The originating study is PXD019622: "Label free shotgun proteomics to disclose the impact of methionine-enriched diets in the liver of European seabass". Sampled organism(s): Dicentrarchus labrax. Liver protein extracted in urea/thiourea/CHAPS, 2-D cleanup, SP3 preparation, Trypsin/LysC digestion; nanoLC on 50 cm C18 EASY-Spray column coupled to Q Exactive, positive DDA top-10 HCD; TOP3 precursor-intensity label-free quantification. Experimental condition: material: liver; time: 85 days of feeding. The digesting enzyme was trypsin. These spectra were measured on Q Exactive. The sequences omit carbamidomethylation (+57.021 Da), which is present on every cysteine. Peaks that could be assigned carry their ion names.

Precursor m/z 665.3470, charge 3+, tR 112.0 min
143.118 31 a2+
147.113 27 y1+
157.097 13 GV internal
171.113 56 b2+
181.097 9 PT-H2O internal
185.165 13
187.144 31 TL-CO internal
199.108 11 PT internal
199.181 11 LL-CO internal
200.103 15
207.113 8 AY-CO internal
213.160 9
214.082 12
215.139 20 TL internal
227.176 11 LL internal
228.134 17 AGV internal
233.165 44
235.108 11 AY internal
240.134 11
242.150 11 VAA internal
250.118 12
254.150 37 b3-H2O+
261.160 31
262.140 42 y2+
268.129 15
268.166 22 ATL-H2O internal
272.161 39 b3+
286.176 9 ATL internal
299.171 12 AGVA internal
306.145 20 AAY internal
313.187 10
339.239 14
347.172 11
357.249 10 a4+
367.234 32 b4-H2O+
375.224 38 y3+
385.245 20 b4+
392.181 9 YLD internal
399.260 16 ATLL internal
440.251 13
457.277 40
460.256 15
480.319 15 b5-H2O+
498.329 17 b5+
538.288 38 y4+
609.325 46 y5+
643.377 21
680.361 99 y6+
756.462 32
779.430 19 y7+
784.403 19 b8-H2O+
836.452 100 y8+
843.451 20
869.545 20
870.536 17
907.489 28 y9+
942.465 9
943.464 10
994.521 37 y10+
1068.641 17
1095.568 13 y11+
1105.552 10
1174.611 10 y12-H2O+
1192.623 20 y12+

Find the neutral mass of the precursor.
The m/z less the proton mass (1.00728), all multiplied by 3, is 1993.019 Da.

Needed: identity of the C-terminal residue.
Lysine [K].

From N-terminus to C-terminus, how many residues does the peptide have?
20 residues long.

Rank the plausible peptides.
VATLLGCSPTSAGVAAYLDK
ID confidence: 99%